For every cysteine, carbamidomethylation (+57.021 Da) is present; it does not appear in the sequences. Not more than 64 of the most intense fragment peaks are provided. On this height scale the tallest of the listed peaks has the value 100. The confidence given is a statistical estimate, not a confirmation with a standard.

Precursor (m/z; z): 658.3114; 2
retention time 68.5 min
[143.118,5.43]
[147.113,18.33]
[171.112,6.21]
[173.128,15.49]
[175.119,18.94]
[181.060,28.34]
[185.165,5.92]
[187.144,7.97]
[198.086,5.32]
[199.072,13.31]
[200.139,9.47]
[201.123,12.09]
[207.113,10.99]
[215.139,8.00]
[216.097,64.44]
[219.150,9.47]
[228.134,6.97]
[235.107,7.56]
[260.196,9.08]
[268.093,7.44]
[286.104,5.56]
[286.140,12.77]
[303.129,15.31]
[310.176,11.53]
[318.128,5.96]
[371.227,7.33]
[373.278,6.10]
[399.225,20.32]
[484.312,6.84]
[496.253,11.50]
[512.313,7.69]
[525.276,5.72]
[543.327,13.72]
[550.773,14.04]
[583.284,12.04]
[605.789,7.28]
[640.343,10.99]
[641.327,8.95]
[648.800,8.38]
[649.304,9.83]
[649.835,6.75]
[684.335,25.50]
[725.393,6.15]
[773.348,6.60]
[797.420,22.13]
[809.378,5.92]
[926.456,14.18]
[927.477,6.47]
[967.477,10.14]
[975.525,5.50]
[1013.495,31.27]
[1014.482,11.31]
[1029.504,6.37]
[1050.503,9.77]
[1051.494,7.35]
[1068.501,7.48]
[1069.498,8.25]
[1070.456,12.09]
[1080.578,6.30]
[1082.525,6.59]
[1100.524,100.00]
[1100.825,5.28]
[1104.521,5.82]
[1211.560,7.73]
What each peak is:
ion	m/z
y1 +K	147.113
y2 +Y	310.176
y3 +W	496.253
y4 +S	583.284
y5 +T	684.335
y6 +L	797.420
y7 +E	926.456
y8 +S	1013.495
y9 +S	1100.524
y9^2+	550.773
b2 +SQ	216.097
b3 +S	303.129
y9-H2O	1082.525
y10-NH3	1211.560
y10-H2O^2+	605.789
b2-H2O	198.086
b2-NH3	199.072
b3-NH3	286.104
parent-H2O^2+	649.304
int LT-CO	187.144
int LT	215.139
Proposed peptides:
* SQSSELTSWYK | confident
PTMs: none
Elemental formula: C58H86N14O21
Cleavages seen: 9 of 10
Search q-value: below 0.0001
Precursor neutral mass: 1314.608 Da
Order not shown by the fragments: S1-Q2

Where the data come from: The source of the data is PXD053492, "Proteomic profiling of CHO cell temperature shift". Sample: Cricetulus griseus. Sample conditions: strain: CHO-K1 (monoclonal antibody producing); material: cells; medium: SFM-II; treatment: temperature shift to 31 °C. Protein digestion was performed with trypsin. Precursors were fragmented using HCD; instrument: Orbitrap Eclipse.